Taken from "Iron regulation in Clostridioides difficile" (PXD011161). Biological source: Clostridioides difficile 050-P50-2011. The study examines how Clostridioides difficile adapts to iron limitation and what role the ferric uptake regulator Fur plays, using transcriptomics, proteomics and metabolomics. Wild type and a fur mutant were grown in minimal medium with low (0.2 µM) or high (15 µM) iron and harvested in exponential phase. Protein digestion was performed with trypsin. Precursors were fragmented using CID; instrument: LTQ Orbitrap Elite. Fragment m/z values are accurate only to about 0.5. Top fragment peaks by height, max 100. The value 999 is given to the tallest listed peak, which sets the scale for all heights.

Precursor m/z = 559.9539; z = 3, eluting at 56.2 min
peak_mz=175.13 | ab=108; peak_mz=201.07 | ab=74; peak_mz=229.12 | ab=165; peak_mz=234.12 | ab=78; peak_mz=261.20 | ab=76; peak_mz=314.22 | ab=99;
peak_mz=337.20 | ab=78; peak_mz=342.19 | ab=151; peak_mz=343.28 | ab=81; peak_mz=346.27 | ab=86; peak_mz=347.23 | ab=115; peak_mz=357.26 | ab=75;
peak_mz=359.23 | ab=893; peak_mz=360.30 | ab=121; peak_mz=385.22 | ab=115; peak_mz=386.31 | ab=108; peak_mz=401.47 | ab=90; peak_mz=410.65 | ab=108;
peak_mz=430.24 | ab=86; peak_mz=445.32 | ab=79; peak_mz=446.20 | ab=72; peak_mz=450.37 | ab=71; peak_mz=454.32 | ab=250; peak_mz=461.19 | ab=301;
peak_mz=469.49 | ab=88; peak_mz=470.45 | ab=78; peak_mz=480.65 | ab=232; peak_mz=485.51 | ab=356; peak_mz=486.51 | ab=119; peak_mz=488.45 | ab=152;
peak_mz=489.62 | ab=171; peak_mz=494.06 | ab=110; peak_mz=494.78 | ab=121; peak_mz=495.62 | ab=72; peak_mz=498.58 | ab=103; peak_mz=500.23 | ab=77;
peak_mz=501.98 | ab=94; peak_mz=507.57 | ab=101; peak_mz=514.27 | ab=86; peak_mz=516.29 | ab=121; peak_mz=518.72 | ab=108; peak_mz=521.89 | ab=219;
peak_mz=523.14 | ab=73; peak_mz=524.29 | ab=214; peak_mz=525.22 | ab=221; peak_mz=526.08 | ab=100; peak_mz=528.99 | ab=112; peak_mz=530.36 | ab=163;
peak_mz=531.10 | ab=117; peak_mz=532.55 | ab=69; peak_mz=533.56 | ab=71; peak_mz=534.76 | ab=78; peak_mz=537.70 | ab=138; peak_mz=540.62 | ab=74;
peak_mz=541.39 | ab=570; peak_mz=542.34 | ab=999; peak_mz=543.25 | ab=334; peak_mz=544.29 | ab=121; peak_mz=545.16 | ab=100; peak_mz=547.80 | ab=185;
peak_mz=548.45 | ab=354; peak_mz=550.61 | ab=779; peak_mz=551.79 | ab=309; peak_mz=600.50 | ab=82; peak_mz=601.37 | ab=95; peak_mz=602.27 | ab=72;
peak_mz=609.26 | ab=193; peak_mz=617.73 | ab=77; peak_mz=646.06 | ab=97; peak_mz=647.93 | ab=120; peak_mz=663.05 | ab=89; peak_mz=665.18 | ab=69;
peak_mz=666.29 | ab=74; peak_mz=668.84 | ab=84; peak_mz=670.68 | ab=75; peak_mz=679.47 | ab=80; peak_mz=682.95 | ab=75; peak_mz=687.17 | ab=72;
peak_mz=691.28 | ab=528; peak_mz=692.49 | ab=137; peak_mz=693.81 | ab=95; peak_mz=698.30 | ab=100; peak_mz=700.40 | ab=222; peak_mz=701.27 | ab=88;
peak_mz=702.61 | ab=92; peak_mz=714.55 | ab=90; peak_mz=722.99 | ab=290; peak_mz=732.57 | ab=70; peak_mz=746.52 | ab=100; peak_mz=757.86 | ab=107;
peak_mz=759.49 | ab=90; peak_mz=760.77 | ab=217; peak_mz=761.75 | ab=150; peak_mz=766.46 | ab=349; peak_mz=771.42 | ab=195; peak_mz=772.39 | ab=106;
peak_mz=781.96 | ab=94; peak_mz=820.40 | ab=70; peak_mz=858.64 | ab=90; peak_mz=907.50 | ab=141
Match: IRDTDVASEMVNLSK 99%
Modified residues: none; Molecular formula: C69H120N20O26S; Calculated mass: 1676.8403 Da; Cleavages seen: 10 of 14; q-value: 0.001; Measured neutral mass: 1676.840 Da; Residues the ladder does not order: I1-D3, T4-D5, M10-V11
Explained peaks:
y2+ 234.12
y3+ 347.23
a3+ 357.26
b3+ 385.22
y7++ 410.65
y8++ 454.32
y4+ 461.19
b5+ 601.37
b11++ 609.26
b12++ 666.29
y6+ 691.28
b6+ 700.40
b6+ 13C 701.27
b13++ 722.99
b14++ 766.46
b7+ 771.42
b7+ 13C 772.39
y7+ 820.40
y8+ 907.50